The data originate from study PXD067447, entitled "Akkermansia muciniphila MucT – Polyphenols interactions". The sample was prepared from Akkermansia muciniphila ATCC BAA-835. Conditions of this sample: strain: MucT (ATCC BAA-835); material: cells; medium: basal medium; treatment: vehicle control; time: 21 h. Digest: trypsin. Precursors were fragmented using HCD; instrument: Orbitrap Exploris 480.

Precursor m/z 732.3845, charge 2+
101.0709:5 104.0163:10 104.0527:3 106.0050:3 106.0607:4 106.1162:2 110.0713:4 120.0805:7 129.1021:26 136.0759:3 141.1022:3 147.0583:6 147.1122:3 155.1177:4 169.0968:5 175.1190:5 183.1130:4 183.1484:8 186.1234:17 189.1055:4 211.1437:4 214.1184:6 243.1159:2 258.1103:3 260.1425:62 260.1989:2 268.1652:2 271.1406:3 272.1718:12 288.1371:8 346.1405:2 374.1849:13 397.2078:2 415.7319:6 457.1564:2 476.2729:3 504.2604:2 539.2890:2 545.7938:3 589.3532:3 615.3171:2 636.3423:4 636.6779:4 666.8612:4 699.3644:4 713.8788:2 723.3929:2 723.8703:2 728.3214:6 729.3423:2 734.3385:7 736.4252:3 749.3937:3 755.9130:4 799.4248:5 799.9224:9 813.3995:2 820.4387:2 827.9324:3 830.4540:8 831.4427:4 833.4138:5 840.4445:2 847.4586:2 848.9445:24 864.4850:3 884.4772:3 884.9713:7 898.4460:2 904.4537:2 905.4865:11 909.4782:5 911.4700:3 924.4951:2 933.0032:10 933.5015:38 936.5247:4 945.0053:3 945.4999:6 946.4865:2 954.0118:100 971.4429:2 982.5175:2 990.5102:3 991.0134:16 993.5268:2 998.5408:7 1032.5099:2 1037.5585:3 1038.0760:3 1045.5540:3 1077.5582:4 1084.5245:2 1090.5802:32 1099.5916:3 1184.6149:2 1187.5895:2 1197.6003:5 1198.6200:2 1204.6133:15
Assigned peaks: 147.1122 y1 | 260.1989 y2 | 476.2729 y4 | 589.3532 y5 | 736.4252 y6 | 864.4850 y7 | 993.5268 y8 | 1090.5802 y9 | 545.7938 y9++ | 1204.6133 y10 | 666.8612 y11++ | 260.1425 b2 | 374.1849 b3 | 129.1021 y1-H2O | 847.4586 y7-NH3 | 1187.5895 y10-NH3 | 243.1159 b2-NH3 | 723.8703 prec-NH3++ | 615.3171 PEQFL internal | 101.0709 Imm-Q | 104.0527 Imm-M | 120.0805 Imm-F
Candidate: MKNPEQFLSELK
How sure: 0.99
Modified residues: none
Monoisotopic mass: 1462.7490 Da
Explained intensity: 29%
Backbone bonds with an ion: 10 of 11
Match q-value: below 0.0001
From protein: 8-amino-7-oxononanoate synthase (Amuc_1393, B2UKU4)
Probable co-eluting peptide: VIQDRDEDILKSLEIQQAVTENQSR, charge 4, m/z 732.63; its peaks: 175.1190 y1 | 833.4138 y7 | 904.4537 y8 | 971.4429 b8 | 1032.5099 y9 | 1084.5245 b9